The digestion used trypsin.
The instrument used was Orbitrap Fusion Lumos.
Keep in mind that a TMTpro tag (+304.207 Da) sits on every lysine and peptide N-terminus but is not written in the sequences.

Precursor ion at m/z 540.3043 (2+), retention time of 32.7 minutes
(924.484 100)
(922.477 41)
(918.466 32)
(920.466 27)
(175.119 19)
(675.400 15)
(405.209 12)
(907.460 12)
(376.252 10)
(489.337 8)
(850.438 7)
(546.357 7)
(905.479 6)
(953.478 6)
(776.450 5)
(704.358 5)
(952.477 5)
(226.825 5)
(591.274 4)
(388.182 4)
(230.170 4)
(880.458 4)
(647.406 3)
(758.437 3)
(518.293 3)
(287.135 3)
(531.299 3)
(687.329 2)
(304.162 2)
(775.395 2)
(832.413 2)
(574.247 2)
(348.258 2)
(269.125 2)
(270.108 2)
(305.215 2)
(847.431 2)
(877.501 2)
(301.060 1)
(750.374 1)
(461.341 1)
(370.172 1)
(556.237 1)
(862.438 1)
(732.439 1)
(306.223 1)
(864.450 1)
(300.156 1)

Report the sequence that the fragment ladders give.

Precursor neutral mass is 1078.594 Da (m/z 540.3043, charge state 2+).

For the y series, read from the C-terminus and start from water plus a proton (19.018):
y1 175.119: +156.101 = R
y2 304.162: +129.043 = E
y3 405.209: +101.047 = T
y 591.274: +186.065 = a gap (could be W, or A + D, or E + G, in either order)
y 704.358: +113.084 = L/I
Between the last y ion and the whole peptide (MH+): 375.24 = A with the terminal +304.21

b ions, from the N-terminus, starting at a proton (1.007):
b1 376.252: +375.245 = A with the terminal +304.21
b2 489.337: +113.085 = L/I
b3 546.357: +57.020 = G
b4 675.400: +129.043 = E
b5 776.450: +101.050 = T
Beyond the last b ion, up to the whole peptide (MH+, less water): 285.14 = a gap (could be E + R, or V + W, in either order)

The matched peptide reads AIGETER and has a calculated mass of 1078.594 Da. Note that the steps do not separate L from I.

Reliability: high
Ions assigned:
175.12 y1
287.14 y2-NH3
300.16 IGE internal
304.16 y2
305.22 tag ion
348.26 a1
376.25 b1
388.18 y3-NH3
405.21 y3
461.34 a2
489.34 b2
531.30 parent-H2O++
546.36 b3
574.25 y5-NH3
591.27 y5
647.41 a4
675.40 b4
687.33 y6-NH3
704.36 y6
758.44 b5-H2O
776.45 b5